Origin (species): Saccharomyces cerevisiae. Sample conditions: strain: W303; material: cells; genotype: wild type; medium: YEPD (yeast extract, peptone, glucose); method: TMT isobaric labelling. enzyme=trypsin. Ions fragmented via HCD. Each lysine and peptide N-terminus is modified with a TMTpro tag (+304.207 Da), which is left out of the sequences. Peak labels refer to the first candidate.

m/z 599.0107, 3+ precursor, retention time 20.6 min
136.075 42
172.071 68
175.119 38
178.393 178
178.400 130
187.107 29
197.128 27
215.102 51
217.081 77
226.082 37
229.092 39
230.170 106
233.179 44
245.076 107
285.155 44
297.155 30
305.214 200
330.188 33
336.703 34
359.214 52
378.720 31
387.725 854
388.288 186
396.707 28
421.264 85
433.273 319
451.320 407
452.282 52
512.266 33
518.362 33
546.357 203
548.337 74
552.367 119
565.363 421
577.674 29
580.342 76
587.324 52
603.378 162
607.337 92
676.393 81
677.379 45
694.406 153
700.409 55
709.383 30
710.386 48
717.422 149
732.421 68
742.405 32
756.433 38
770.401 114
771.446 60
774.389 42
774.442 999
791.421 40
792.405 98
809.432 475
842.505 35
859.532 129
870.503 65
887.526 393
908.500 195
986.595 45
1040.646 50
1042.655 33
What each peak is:
451.320	y1
565.363	y2
694.406	y3
809.432	y4
908.500	y5
433.273	b1
546.357	b2
603.378	b3
717.422	b4
774.442	b5
887.526	b6
986.595	b7
548.337	y2-NH3
676.393	y3-H2O
677.379	y3-NH3
791.421	y4-H2O
792.405	y4-NH3
396.707	y4-NH3++
756.433	b5-H2O
870.503	b6-NH3
518.362	a2
859.532	a6
172.071	internal GN
187.107	internal VD-CO
215.102	internal VD
217.081	internal DE-CO
229.092	internal GNG
245.076	internal DE
285.155	internal LGN
305.214	whole tag
Leading candidate: QLGNGLVDENK (confidence 0.99)
Mods: only the fixed ones
Elemental formula: C65[13C]14H133N17[15N]4O25
Calculated mass: 1794.0133 Da
Share of listed intensity explained: 64%
Bond coverage: 10 of 10
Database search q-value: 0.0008
From protein: Nucleoporin NUP60 (NUP60, P39705)
Position in protein: 519-529
Observed mass: 1794.010 Da
Residues whose order the peaks leave open: none